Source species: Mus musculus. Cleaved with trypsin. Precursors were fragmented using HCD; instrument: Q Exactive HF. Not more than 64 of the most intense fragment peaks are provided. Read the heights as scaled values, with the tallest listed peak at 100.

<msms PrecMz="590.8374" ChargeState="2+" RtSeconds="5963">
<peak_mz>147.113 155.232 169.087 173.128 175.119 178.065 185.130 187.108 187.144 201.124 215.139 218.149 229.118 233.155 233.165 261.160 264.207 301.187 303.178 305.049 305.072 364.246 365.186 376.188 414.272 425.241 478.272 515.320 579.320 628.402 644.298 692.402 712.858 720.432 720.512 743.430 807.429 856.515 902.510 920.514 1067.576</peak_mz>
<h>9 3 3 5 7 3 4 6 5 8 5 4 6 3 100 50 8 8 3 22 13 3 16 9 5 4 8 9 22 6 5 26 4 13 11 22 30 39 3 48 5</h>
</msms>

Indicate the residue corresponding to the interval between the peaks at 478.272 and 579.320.
The residue matching the gap of 101.048 is threonine (T), residue mass 101.048.

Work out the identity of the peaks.
m/z 147.113: y1
m/z 187.144: internal IT-CO
m/z 201.124: y2-NH3
m/z 215.139: internal IT
m/z 218.149: y2
m/z 229.118: internal LD
m/z 233.165: a2
m/z 261.160: b2
m/z 301.187: y3-CH4SO
m/z 365.186: y3
m/z 376.188: internal FLD
m/z 414.272: y4-CH4SO
m/z 478.272: y4
m/z 515.320: y5-CH4SO
m/z 579.320: y5
m/z 628.402: y6-CH4SO
m/z 692.402: y6
m/z 743.430: y7-CH4SO
m/z 807.429: y7
m/z 856.515: y8-CH4SO
m/z 902.510: y8-H2O
m/z 920.514: y8
m/z 1067.576: y9

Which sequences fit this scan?
LFLDITLM[Oxidation]AK
Reliability: very high
Competing matches: n/a

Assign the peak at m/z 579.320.
m/z 579.320 is labelled y5, which refers to the last 5 residues (TLMAK), charge 1+.

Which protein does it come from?
Lymphocyte antigen 86 (Ly86, O88188), residues 81 to 90.

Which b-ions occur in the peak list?
b2.